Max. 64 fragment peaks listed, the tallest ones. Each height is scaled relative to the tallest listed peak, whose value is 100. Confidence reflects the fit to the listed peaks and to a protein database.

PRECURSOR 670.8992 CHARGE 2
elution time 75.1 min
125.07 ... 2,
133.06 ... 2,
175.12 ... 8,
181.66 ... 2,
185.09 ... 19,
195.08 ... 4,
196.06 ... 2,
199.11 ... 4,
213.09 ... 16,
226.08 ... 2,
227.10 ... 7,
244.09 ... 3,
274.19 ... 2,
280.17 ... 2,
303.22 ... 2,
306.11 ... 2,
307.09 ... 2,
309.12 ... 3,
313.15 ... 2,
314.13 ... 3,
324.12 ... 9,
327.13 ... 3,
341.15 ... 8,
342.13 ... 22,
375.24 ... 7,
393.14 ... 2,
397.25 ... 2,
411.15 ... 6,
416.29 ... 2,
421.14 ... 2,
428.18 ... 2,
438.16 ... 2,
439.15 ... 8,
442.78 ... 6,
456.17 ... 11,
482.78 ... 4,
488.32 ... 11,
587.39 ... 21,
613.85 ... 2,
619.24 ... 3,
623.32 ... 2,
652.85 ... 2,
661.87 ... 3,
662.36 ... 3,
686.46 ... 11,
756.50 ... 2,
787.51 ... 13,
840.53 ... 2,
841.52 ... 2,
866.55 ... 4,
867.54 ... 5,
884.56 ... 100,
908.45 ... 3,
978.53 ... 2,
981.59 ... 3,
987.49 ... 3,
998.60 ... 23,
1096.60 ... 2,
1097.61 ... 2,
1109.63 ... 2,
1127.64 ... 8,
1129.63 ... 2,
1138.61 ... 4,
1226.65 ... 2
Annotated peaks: {"y4": 416.29, "y7 +VQI": 756.50, "y8 +Q": 884.56, "y8^2+": 442.78, "y8-NH3": 867.54, "b3-NH3": 327.13, "b9-H2O": 978.53}
Ranked matches:
1) QSQLQVQIAVVK (0.90)
Modifications: none | Formula: C59H105N17O18 | Calculated mass: 1339.7823 Da | From protein: Probable endopeptidase Rv2190c (Rv2190c, P9WHU3) | Protein's organism: Mycobacterium tuberculosis
Probably mixed in: DPENPTVVLTVR (2+, m/z 670.37): y1 175.12, b2 213.09, y2 274.19, b3 342.13, y3 375.24, b4 456.17, y4 488.32, y5 587.39, y6 686.46, y7 787.51, y9 998.60, y10 1127.64

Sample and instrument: Sample origin: Mycobacterium tuberculosis H37Rv. Enzyme: trypsin. The instrument in this experiment was Orbitrap Eclipse.